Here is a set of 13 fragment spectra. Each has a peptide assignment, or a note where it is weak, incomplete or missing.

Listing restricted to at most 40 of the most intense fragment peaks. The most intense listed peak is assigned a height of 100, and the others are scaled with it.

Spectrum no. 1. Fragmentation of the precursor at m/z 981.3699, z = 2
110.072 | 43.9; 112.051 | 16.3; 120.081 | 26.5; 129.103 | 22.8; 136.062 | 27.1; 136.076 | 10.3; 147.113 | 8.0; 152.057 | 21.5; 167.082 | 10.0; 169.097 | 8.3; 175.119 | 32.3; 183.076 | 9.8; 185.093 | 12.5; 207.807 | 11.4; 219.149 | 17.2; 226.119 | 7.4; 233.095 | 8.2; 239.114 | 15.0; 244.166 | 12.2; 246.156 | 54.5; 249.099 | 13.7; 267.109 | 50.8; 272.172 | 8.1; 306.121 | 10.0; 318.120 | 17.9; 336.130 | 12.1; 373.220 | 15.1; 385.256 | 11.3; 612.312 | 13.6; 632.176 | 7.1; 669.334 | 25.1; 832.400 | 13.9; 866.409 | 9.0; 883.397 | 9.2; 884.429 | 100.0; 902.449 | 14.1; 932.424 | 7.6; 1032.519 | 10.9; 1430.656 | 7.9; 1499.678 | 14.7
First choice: HES[Phospho]S[Phospho]EAESLYGPGPDAR (probable)
Formula: C75H114N22O36P2; Explained intensity: 42%; Backbone bonds with an ion: 7 of 16; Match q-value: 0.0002; Organism: Neurospora crassa; Order not shown by the fragments: H1-E2, S3-E7, S8-L9, P12-D15
Peak identities: 110.072 is imm H | 136.076 is imm Y | 175.119 is y1 | 239.114 is a2 | 246.156 is y2 | 249.099 is b2-H2O | 267.109 is b2 | 336.130 is b3-H3PO4 | 612.312 is y6 | 632.176 is b5-H3PO4 | 669.334 is y7 | 832.400 is y8 | 1032.519 is y10 | 1430.656 is y14-H3PO4

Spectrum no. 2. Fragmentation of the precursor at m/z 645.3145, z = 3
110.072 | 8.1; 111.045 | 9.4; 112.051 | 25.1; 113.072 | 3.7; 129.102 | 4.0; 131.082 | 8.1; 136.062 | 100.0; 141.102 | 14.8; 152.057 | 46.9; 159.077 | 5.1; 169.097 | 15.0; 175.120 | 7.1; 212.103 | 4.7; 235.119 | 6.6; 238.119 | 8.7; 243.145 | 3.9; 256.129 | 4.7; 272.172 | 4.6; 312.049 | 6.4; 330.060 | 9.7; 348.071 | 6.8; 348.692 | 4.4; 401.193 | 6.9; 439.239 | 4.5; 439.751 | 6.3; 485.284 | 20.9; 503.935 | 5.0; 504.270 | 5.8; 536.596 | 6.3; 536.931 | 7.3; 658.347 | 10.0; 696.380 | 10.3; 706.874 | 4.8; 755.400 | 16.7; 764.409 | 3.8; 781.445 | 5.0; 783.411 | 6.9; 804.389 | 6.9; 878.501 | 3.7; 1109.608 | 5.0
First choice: ASPAPPHS[Phospho]PTKSPNPAAAR (confident)
Formula: C80H129N26O28P; Explained intensity: 30%; Backbone bonds with an ion: 8 of 18; Organism: Neurospora crassa; Order not shown by the fragments: A1-S2, P5-S8, P9-K11, P13-N14, P15-A18
Peak identities: 110.072 is imm H | 131.082 is a2 | 159.077 is b2 | 175.120 is y1 | 238.119 is b3-H2O | 243.145 is y5²⁺ | 256.129 is b3 | 348.692 is y7²⁺ | 485.284 is y5 | 658.347 is y13-H3PO4²⁺ | 696.380 is y7 | 706.874 is y14-H3PO4²⁺ | 755.400 is y15-H3PO4²⁺ | 783.411 is y8 | 804.389 is y15²⁺ | 1109.608 is y11

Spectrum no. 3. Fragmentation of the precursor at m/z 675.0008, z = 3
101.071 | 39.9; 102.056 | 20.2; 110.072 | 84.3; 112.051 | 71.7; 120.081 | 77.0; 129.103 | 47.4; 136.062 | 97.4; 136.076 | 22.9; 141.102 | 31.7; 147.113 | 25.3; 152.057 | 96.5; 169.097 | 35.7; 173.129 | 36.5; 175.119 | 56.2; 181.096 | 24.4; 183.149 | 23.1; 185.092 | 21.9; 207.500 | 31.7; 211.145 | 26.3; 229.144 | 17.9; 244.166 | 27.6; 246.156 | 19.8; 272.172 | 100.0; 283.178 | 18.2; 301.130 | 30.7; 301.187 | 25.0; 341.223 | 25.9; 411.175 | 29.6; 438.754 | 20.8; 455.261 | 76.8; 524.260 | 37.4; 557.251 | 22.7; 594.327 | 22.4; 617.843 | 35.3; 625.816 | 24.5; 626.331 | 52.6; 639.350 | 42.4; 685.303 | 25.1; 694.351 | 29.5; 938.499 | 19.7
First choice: LPAPSQPVS[Phospho]QPTTPSPGPGK (likely)
Peak identities: 101.071 is imm Q | 129.103 is y1-H2O | 147.113 is y1 | 183.149 is a2 | 211.145 is b2 | 283.178 is y3-H2O | 301.187 is y3 | 455.261 is y5 | 594.327 is b6 | 639.350 is y7 | 938.499 is y10

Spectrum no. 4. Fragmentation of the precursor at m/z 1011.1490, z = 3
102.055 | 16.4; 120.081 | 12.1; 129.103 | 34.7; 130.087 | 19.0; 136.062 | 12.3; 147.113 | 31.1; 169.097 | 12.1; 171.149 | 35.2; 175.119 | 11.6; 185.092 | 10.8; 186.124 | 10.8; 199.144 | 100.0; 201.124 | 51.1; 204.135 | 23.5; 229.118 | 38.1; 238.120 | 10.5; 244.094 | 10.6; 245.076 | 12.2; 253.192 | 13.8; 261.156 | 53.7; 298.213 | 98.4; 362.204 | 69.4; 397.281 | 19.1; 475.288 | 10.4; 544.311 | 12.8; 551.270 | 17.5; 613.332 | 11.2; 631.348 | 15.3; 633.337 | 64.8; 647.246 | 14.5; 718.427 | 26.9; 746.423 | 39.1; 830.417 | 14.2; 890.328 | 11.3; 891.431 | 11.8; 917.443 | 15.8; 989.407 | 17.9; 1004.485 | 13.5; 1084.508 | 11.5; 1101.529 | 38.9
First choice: VVVVPAS[Phospho]PVDENVISSSGNPSSGNNNNGLK (unlikely); alternatively VVVVPASPVDENVISS[Phospho]SGNPSSGNNNNGLK (unlikely); alternatively VVVVPASPVDENVIS[Phospho]SSGNPSSGNNNNGLK (unlikely); alternatively VVVVPASPVDENVISSS[Phospho]GNPSSGNNNNGLK (unlikely)
Organism: Neurospora crassa
Peak identities, taking the likeliest candidate: 102.055 is imm E | 129.103 is y1-H2O | 130.087 is y1-NH3 | 147.113 is y1 | 171.149 is a2 | 199.144 is b2 | 298.213 is b3 | 397.281 is b4 | 551.270 is y11²⁺ | 647.246 is int(PAS[Phospho]PVD) | 830.417 is y8 | 917.443 is y9 | 1004.485 is y10 | 1084.508 is y11-NH3 | 1101.529 is y11

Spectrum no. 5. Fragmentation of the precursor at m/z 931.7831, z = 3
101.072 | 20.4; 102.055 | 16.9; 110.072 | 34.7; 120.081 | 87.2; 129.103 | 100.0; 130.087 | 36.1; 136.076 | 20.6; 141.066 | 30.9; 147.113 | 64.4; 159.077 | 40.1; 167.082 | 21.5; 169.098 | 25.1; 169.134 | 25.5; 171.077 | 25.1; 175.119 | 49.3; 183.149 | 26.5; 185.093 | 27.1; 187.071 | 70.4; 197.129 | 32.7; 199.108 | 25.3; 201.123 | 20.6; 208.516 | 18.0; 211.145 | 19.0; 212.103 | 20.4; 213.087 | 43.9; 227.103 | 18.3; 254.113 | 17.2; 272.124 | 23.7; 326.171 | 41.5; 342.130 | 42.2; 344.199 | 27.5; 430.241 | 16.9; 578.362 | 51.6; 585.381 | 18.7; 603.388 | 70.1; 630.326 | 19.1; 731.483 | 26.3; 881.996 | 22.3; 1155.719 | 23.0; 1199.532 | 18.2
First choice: GETS[Phospho]GGSNERLEPEDPDLVKPVFLK (possible); alternatively GET[Phospho]SGGSNERLEPEDPDLVKPVFLK (unlikely); alternatively GETSGGS[Phospho]NERLEPEDPDLVKPVFLK (unlikely)
Organism: Neurospora crassa
Peak identities, taking the likeliest candidate: 102.055 is imm E | 120.081 is imm F | 129.103 is y1-H2O | 130.087 is y1-NH3 | 147.113 is y1 | 159.077 is a2 | 187.071 is b2 | 326.171 is int(PDL) | 342.130 is int(PED) | 344.199 is int(PVF) | 578.362 is y10²⁺ | 603.388 is y5 | 731.483 is y6 | 1155.719 is y10 | 1199.532 is b12-H3PO4

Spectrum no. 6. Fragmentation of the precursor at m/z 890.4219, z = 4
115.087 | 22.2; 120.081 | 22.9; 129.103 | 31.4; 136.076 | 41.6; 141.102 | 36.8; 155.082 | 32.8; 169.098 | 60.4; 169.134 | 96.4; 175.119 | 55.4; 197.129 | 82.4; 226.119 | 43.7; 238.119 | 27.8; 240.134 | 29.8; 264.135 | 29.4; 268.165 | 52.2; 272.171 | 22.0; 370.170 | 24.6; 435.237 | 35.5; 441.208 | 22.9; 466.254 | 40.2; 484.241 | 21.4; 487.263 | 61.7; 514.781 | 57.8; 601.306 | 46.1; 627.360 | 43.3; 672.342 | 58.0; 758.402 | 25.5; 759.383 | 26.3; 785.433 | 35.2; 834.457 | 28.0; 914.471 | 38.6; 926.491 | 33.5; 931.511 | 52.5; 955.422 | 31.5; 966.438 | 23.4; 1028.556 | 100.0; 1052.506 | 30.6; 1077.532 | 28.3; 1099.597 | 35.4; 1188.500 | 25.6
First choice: DKES[Phospho]PQPSPAAPVAPVTADTSMSDAPPPSSKPYR (possible); alternatively DKESPQPS[Phospho]PAAPVAPVTADTSMSDAPPPSSKPYR (unlikely)
Peak identities, taking the likeliest candidate: 136.076 is imm Y | 175.119 is y1 | 226.119 is b2-H2O | 240.134 is int(PAA) | 268.165 is int(APV) | 435.237 is y3 | 466.254 is y8²⁺ | 484.241 is int(PVTAD) | 514.781 is y9²⁺ | 834.457 is y7 | 914.471 is y8-NH3 | 931.511 is y8 | 1028.556 is y9 | 1052.506 is y20²⁺ | 1099.597 is y10 | 1188.500 is b11

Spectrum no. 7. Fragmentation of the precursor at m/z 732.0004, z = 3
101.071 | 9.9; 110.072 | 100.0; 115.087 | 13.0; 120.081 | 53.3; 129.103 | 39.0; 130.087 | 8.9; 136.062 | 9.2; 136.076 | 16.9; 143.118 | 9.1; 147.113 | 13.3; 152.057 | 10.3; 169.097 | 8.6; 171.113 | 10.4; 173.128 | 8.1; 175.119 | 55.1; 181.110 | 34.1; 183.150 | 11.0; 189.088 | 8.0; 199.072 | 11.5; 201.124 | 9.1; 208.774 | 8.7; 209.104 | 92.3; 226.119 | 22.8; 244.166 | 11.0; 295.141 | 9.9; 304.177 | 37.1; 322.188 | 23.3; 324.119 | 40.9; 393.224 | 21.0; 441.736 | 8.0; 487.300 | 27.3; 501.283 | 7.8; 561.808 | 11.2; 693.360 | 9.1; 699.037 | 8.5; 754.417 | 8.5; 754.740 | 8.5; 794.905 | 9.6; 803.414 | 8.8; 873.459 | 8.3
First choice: HALAPMATT[Phospho]PDRPTS[Phospho]PSKR (possible); alternatively HALAPMAT[Phospho]TPDRPTS[Phospho]PSKR (unlikely); alternatively HALAPMATT[Phospho]PDRPT[Phospho]SPSKR (unlikely)
Organism: Neurospora crassa
Peak identities, taking the likeliest candidate: 110.072 is imm H | 169.097 is int(AP) | 175.119 is y1 | 181.110 is a2 | 209.104 is b2 | 304.177 is b3-H2O | 322.188 is b3 | 393.224 is b4 | 487.300 is y4 | 561.808 is y10-H3PO4²⁺ | 754.417 is y7-H3PO4

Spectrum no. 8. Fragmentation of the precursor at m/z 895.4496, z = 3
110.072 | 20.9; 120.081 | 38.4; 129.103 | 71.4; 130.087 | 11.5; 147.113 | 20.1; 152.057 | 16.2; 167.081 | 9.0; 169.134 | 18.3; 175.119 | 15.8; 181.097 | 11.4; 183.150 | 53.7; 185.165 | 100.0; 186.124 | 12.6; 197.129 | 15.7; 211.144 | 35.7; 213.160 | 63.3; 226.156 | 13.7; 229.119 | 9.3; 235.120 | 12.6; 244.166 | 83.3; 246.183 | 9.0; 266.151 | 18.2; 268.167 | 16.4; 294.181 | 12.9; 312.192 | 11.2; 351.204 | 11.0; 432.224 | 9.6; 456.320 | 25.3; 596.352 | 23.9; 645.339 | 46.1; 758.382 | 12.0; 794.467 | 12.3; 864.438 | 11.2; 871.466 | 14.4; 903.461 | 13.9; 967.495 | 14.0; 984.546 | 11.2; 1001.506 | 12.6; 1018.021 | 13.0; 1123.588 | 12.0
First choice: IVEPLTGAGSTVS[Phospho]EAAHLINERDPK (possible); alternatively IVEPLTGAGS[Phospho]TVSEAAHLINERDPK (unlikely); alternatively IVEPLTGAGST[Phospho]VSEAAHLINERDPK (unlikely)
Organism: Neurospora crassa
Peak identities, taking the likeliest candidate: 110.072 is imm H | 129.103 is y1-H2O | 130.087 is y1-NH3 | 147.113 is y1 | 183.150 is int(PL-CO) | 185.165 is a2 | 211.144 is int(PL) | 213.160 is b2 | 226.156 is y2-H2O | 229.119 is int(VE) | 244.166 is y2 | 294.181 is int(PLT-H2O) | 312.192 is int(PLT) | 758.382 is y6 | 871.466 is y7 | 903.461 is y17-H3PO4²⁺ | 967.495 is y19-H3PO4²⁺ | 984.546 is y8 | 1018.021 is y20-H3PO4²⁺

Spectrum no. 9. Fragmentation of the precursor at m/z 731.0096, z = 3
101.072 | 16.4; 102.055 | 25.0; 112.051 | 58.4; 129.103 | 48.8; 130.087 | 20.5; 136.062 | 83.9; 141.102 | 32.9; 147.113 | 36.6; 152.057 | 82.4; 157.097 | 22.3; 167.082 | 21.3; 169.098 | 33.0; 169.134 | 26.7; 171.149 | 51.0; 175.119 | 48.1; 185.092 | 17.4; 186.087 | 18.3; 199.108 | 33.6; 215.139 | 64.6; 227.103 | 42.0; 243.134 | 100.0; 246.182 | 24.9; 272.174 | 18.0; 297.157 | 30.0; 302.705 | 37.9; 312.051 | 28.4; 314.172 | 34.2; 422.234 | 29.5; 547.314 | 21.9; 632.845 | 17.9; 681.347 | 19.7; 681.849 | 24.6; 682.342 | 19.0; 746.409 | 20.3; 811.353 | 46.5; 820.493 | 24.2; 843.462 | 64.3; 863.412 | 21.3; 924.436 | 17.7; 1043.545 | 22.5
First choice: LEAPESSAS[Phospho]PVAEPAQATEVK (likely); alternatively LEAPESS[Phospho]ASPVAEPAQATEVK (unlikely); alternatively LEAPES[Phospho]SASPVAEPAQATEVK (unlikely)
Organism: Neurospora crassa
Peak identities, taking the likeliest candidate: 101.072 is imm Q | 102.055 is imm E | 129.103 is y1-H2O | 130.087 is y1-NH3 | 147.113 is y1 | 215.139 is a2 | 243.134 is b2 | 246.182 is y2 | 297.157 is int(PAQ) | 314.172 is b3 | 422.234 is y8²⁺ | 547.314 is y5 | 746.409 is y7 | 843.462 is y8 | 1043.545 is y10

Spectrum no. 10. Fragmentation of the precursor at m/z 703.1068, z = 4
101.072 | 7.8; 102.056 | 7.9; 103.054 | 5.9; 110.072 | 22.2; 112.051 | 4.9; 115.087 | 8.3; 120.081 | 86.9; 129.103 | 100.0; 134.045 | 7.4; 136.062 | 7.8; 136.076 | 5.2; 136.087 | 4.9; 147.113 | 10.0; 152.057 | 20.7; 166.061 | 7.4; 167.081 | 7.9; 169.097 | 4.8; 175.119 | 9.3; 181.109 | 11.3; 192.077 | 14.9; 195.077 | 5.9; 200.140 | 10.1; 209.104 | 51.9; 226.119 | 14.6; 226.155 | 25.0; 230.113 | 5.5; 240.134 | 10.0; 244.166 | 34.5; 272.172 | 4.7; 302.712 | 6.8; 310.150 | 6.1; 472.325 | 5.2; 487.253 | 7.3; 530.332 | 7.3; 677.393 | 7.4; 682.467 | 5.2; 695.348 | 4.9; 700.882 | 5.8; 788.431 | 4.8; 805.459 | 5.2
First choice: AHTQKEPS[Phospho]PQPKPQQELQFSAKPK (probable)
Formula: C121H194N35O40P; Explained intensity: 75%; Backbone bonds with an ion: 9 of 23; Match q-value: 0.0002; Organism: Neurospora crassa; Order not shown by the fragments: A1-H2, Q4-E6, P7-K12, P13-L17, S20-K22
Peak identities: 101.072 is imm Q | 102.056 is imm E | 110.072 is imm H | 120.081 is imm F | 129.103 is y1-H2O | 147.113 is y1 | 181.109 is a2 | 200.140 is int(AK) | 209.104 is b2 | 226.119 is int(PQ) | 226.155 is y2-H2O | 230.113 is int(TQ) | 244.166 is y2 | 310.150 is b3 | 487.253 is int(TQKE) | 530.332 is y5 | 677.393 is y6 | 695.348 is b6 | 700.882 is y12²⁺ | 788.431 is y7-NH3 | 805.459 is y7

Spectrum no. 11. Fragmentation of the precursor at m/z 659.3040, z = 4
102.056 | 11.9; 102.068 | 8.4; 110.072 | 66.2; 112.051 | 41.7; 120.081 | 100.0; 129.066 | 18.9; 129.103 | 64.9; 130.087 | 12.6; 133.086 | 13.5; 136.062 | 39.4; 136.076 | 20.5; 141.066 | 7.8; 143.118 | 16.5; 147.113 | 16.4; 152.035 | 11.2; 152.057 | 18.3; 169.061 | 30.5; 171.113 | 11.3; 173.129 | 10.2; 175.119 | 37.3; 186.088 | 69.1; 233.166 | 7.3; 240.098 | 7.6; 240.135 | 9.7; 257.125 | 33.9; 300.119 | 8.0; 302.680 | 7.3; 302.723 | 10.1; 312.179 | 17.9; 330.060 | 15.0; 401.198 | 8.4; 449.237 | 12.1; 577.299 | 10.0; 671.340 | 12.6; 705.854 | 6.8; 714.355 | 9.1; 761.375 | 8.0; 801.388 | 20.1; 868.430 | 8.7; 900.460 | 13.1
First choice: GQAVFSAHEAQS[Phospho]PTGSVVSHQHHR (probable)
Formula: C108H165N38O38P; Explained intensity: 59%; Backbone bonds with an ion: 10 of 23; Organism: Neurospora crassa; Order not shown by the fragments: G1-Q2, V4-S12, P13-V17
Peak identities: 102.056 is imm E | 110.072 is imm H | 120.081 is imm F | 143.118 is int(AV-CO) | 169.061 is b2-NH3 | 171.113 is int(AV) | 175.119 is y1 | 186.088 is b2 | 240.098 is b3-NH3 | 257.125 is b3 | 312.179 is y2 | 401.198 is y6²⁺ | 449.237 is y3 | 577.299 is y4 | 671.340 is y12²⁺ | 705.854 is y13-H3PO4²⁺ | 714.355 is y5 | 801.388 is y6 | 868.430 is b18-H3PO4²⁺ | 900.460 is y7

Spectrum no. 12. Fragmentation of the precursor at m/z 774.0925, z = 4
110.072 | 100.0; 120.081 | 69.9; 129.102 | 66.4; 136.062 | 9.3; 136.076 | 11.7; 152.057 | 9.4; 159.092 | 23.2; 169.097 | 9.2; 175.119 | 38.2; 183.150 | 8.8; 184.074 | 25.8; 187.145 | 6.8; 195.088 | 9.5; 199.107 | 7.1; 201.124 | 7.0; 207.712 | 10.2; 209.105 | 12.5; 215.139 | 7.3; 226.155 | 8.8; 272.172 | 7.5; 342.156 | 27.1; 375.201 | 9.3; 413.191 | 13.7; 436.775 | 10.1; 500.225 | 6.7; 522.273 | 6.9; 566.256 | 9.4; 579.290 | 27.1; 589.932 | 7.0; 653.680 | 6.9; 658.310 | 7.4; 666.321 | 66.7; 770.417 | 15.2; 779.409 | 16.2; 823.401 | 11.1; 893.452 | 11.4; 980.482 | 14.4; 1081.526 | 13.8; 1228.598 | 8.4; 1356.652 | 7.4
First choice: FGHASKPSNS[Phospho]DTGFSHGAFTSNISGFAER (unlikely); alternatively FGHASKPS[Phospho]NSDTGFSHGAFTSNISGFAER (unlikely); alternatively FGHASKPSNSDTGFS[Phospho]HGAFTSNISGFAER (unlikely); alternatively FGHASKPSNSDT[Phospho]GFSHGAFTSNISGFAER (unlikely)
Organism: Neurospora crassa
Peak identities, taking the likeliest candidate: 110.072 is imm H | 120.081 is imm F | 175.119 is y1 | 195.088 is int(GH) | 201.124 is int(IS) | 209.105 is int(HA) | 226.155 is int(KP) | 342.156 is b3 | 375.201 is y3 | 413.191 is b4 | 500.225 is b5 | 522.273 is y4 | 579.290 is y5 | 666.321 is y6 | 779.409 is y7 | 893.452 is y8 | 980.482 is y9 | 1081.526 is y10 | 1228.598 is y11 | 1356.652 is y13

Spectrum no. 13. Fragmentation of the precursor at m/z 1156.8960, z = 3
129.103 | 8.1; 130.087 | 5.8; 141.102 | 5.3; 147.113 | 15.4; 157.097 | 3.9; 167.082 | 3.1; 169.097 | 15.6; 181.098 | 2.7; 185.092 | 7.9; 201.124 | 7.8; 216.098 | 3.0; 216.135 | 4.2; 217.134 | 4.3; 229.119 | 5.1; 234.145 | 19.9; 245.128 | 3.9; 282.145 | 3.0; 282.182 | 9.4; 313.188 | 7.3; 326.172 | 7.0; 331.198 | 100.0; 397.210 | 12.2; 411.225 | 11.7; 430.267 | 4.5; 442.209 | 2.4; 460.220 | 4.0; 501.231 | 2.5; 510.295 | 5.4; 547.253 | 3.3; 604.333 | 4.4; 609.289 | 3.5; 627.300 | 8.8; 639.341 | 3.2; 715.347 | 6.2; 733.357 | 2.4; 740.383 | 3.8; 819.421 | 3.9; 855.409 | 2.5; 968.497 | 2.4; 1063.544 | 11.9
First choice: DLPALETDLGSGAIDSSALISPTT[Phospho]PFSQSSVPSK (possible); alternatively DLPALETDLGSGAIDSSALIS[Phospho]PTTPFSQSSVPSK (unlikely); alternatively DLPALETDLGSGAIDSSALISPT[Phospho]TPFSQSSVPSK (unlikely)
Organism: Neurospora crassa
Peak identities, taking the likeliest candidate: 129.103 is y1-H2O | 130.087 is y1-NH3 | 141.102 is int(PA-CO) | 147.113 is y1 | 157.097 is y3-H2O²⁺ | 167.082 is int(SP-H2O) | 169.097 is int(PA) | 185.092 is int(SP) | 201.124 is a2 | 216.098 is int(SQ) | 216.135 is y2-H2O | 217.134 is int(PF-CO) | 229.119 is b2 | 234.145 is y2 | 245.128 is int(PF) | 282.182 is int(LPA) | 313.188 is y3-H2O | 326.172 is b3 | 331.198 is y3 | 397.210 is b4 | 411.225 is int(PALE) | 430.267 is y4 | 460.220 is int(PFSQ) | 510.295 is b5 | 547.253 is int(PFSQS) | 604.333 is y6 | 627.300 is int(PALETD) | 639.341 is b6 | 740.383 is b7 | 819.421 is y8 | 855.409 is b8 | 968.497 is b9 | 1063.544 is y10

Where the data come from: Sample species: Neurospora crassa. The protease used was trypsin. Source instrument: Q Exactive.